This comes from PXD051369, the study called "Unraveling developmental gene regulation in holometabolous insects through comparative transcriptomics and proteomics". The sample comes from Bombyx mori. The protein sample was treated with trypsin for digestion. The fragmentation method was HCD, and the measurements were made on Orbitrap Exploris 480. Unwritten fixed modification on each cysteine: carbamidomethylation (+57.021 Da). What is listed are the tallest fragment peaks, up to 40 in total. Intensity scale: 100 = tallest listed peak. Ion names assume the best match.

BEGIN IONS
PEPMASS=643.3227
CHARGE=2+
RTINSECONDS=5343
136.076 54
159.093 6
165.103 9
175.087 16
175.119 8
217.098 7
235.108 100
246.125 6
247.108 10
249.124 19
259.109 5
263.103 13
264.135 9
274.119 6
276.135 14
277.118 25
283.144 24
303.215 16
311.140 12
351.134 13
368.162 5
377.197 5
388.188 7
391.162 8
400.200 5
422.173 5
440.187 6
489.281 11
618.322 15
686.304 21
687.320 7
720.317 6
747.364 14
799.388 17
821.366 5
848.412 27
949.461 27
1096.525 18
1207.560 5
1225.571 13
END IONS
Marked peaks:
* 136.076 = immonium Y
* 686.304 = y6
* 799.388 = y7
* 175.119 = y1
* 388.188 = b3
* 377.197 = y3
* 400.200 = y7^2
Suggested sequence: [Gln->pyro-Glu]-QLYVLGHDAMR, probability 99%
PTMs: cyclisation to pyroglutamate on the N-terminus | Chemical formula: C57H88N16O16S | Calculated mass: 1284.6285 Da | Explained intensity: 20% | Backbone bonds with an ion: 5 of 10 | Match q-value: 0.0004 | Neutral mass: 1284.631 Da
Further peaks fit a co-eluting peptide: DFQYFEFTTEEADRK/3 at m/z 642.62, with b2 263.103, y2 303.215, b3 391.162, y4 489.281, y5 618.322, y6 747.364, y7 848.412, y8 949.461, y9 1096.525, y10 1225.571